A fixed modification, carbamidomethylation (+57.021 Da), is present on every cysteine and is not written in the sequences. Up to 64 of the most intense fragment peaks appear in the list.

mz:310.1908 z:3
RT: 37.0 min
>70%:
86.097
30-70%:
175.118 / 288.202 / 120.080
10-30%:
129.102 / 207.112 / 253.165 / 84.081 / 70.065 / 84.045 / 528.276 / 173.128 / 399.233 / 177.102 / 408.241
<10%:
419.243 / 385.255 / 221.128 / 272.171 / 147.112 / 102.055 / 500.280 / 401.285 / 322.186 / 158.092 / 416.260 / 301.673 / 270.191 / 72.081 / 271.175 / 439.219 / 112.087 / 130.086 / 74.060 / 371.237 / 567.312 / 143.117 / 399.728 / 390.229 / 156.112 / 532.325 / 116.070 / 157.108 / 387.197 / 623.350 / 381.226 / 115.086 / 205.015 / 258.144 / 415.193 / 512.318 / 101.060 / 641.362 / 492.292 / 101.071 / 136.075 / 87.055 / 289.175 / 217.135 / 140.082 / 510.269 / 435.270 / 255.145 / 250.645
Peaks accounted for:
mz,ion
175.118,y1
288.202,y2
401.285,y3
408.241,y6++
270.191,b2
399.233,b3
528.276,b4
641.362,b5
157.108,y1-H2O
158.092,y1-NH3
271.175,y2-NH3
512.318,y4-H2O
399.728,y6-NH3++
253.165,b2-NH3
381.226,b3-H2O
510.269,b4-H2O
623.350,b5-H2O
371.237,a3
500.280,a4
415.193,int REE
84.045,immonium E-H2O
86.097,immonium L/I
102.055,immonium E
112.087,immonium R-NH3
Potential peptides:
1) LREELLR (50%)
2) LREELIR (50%)
Precursor neutral mass: 927.551 Da

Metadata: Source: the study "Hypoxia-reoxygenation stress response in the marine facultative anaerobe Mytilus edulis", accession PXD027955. The sample originates from Mytilus edulis. Recorded for this sample: material: digestive gland mitochondria; extract: phosphoprotein enrichment; treatment: normoxic control. Protease: trypsin. Instrument | Q Exactive.